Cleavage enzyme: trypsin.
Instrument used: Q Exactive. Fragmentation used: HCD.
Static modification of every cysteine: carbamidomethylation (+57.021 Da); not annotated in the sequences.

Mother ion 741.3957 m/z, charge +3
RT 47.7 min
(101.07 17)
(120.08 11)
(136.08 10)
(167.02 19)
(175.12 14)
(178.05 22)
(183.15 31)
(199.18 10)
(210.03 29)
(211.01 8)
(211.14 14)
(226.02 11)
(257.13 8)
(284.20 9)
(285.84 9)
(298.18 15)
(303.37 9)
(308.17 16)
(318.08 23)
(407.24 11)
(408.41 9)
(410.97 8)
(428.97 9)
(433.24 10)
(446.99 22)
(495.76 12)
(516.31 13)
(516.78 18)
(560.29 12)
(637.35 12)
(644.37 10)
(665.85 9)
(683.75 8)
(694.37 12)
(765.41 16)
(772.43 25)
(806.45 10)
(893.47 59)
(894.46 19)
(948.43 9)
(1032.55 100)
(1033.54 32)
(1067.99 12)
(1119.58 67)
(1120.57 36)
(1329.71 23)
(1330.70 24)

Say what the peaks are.
101.07 immonium Q, 136.08 immonium Y, 175.12 y1, 183.15 int. PL-CO, 211.14 int. PL, 257.13 int. QQ, 298.18 int. PLS, 308.17 b3, 407.24 b4, 495.76 b10++, 516.31 y4, 516.78 y8++, 560.29 y9++, 637.35 b6, 644.37 y5, 694.37 b7, 765.41 b8, 772.43 y6, 893.47 b9, 1032.55 y8, 1119.58 y9, 1329.71 y11

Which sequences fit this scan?
LGHVVMGAQPLSPYQQLVER
Confidence in the match: near certain

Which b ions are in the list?
b3, b4, b6, b7, b8, b9 and b10.

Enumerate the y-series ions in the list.
y1, y4, y5, y6, y8, y9 and y11.